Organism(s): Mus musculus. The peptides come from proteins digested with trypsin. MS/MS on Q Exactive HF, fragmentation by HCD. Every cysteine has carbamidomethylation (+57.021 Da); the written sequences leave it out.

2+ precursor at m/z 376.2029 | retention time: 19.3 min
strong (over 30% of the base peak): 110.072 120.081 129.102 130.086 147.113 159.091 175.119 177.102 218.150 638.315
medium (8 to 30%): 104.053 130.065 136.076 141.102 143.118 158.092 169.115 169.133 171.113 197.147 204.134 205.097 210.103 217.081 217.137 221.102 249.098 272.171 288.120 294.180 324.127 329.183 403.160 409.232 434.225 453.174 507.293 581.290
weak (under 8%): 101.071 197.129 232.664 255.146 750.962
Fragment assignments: 147.113 = y1, 218.150 = y2, 434.225 = y4, 581.290 = y5, 638.315 = y6, 171.113 = b2, 129.102 = y1-18, 130.086 = y1-17, 329.183 = y3-18, 143.118 = a2, 177.102 = int GF-28, 205.097 = int GF, 217.081 = int SE, 288.120 = int SEA, 120.081 = Imm-F
First choice: LGFSEAK (99%)
Modified residues: none; Backbone bonds with an ion: 5 of 6; Taxon: Mus musculus; Cleavage: one end was not made by the enzyme; Residues the ladder does not order: S4-E5